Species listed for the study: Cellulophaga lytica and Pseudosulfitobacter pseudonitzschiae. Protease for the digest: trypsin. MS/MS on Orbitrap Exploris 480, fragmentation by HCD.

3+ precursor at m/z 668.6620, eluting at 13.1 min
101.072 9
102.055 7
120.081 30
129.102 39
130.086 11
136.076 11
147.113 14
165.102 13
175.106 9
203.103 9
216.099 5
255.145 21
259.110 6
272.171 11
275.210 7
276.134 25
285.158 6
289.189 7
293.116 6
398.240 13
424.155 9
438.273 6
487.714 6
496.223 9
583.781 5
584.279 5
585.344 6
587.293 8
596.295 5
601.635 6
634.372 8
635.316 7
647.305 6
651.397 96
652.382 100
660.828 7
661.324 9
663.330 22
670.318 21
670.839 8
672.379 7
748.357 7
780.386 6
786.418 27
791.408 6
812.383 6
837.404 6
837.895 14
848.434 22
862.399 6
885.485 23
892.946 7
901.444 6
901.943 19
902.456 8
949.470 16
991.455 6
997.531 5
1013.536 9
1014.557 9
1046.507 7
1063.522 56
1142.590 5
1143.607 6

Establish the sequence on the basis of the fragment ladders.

The neutral mass calculated from the precursor m/z 668.6620 and charge 3+ is 2002.964 Da.

Reading the y ions from the C-terminus, with water plus a proton (19.018) as the start:
y1 147.113: +128.095 = K
y2 275.210: +128.097 = K
y3 438.273: +163.063 = Y
y4 585.344: +147.071 = F
y5 672.379: +87.035 = S
y6 786.418: +114.039 = N
y7 885.485: +99.067 = V
y8 1013.536: +128.051 = Q
y9 1142.590: +129.054 = E
Beyond the last y ion, up to the whole peptide (MH+): 861.38 = a gap that this step does not resolve

b series read N-terminus first; origin at a proton (1.007):
b2 203.103: +202.096 = a gap that could be A + M, or C + V, or T + T
b? 647.305: +444.202 = a gap that this step does not resolve
b? 748.357: +101.052 = T
b? 862.399: +114.042 = N

From these steps alone: [202.096 Da][444.202 Da]TNEQVNSFYKK.

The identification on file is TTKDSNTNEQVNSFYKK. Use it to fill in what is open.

TT weighs 202.095, for the gap of 202.096.
KDSN weighs 444.197, for the gap of 444.202.
The whole peptide comes to 2002.960 Da, against 2002.964 measured.

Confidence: confident, 99%
Matched peaks:
| m/z | ion |
|---|---|
| 147.11 | y1 |
| 275.21 | y2 |
| 438.27 | y3 |
| 585.34 | y4 |
| 672.38 | y5 |
| 786.42 | y6 |
| 885.49 | y7 |
| 1013.54 | y8 |
| 1142.59 | y9 |
| 837.40 | y14^2 |
| 901.44 | y15^2 |
| 203.10 | b2 |
| 647.31 | b6 |
| 748.36 | b7 |
| 862.40 | b8 |
| 496.22 | b9^2 |
| 129.10 | y1-H2O |
| 130.09 | y1-NH3 |
| 670.84 | y11-NH3^2 |
| 487.71 | b9-NH3^2 |
| 175.11 | a2 |
| 101.07 | imm. Q |
| 102.06 | imm. E |
| 120.08 | imm. F |
| 136.08 | imm. Y |